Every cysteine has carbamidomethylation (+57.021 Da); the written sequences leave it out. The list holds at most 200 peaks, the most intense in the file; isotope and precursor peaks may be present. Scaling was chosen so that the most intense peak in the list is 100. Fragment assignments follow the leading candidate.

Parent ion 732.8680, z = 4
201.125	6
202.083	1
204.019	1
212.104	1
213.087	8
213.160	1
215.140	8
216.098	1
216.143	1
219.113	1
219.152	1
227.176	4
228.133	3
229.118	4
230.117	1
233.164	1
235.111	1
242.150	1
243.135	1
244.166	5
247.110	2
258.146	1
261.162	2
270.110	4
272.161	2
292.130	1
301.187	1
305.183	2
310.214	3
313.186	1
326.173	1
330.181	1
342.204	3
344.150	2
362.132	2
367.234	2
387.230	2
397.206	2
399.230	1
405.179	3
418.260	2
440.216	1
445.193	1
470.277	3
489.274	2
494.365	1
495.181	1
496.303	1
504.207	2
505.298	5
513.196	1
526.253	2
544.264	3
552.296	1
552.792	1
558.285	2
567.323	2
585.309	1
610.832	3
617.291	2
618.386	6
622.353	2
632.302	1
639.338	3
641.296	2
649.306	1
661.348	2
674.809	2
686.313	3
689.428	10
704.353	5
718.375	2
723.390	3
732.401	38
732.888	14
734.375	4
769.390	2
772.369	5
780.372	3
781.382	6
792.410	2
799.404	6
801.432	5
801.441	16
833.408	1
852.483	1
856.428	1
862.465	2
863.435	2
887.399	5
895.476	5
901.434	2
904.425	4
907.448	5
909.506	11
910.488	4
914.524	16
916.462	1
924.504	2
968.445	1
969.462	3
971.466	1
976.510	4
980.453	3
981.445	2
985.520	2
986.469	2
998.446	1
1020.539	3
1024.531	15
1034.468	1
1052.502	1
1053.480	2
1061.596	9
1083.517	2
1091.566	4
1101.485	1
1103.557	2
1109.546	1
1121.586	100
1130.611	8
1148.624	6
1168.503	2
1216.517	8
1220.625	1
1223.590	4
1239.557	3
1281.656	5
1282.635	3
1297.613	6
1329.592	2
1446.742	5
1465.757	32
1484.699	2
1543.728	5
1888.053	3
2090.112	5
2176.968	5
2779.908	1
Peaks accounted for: 201.125 y2-NH3, 213.087 int PD, 215.140 b2, 216.143 b2 M+1, 229.118 int ID, 270.110 int PGD, 272.161 int ALS, 292.130 int GYA, 301.187 y6-NH3 2+, 305.183 y3, 310.214 b3-H2O, 418.260 y4, 445.193 int TIDD, 504.207 int PDGYA, 505.298 y5, 513.196 int PGDAGD, 552.296 y11-H2O 2+, 552.792 y11-NH3 2+, 558.285 b5, 610.832 y12 2+, 617.291 int PDGYAL, 618.386 y6, 639.338 b6-H2O, 689.428 y7, 772.369 b15-H2O 2+, 781.382 b15 2+, 852.483 y8, 904.425 b17 2+, 909.506 y9, 986.469 y19-H2O 2+, 1024.531 y10, 1103.557 y11-H2O, 1121.586 y11, 1297.613 b13, 1543.728 b15-H2O
Putative peptide: LTIDDVKPGDAGDYTFVPDGYALSISAK (high, 90%)
Chemical formula: C132H202N30O45 | Monoisotopic mass: 2927.4440 Da | Precursor mass error: -0.4 ppm | Cleavages seen: 14 of 27 | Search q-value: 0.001 | Protein's organism: Danio rerio | Neutral mass: 2927.443 Da | Residues whose order the peaks leave open: L1-T2, I3-D5, V6-D13, Y14-T15, S26-K28

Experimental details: Derived from Danio rerio. Experimental condition: material: regenerating mandible tissue. Protease for the digest: trypsin. Data acquired on Q Exactive HF. The software merged each recognised isotope cluster into one peak at charge 1.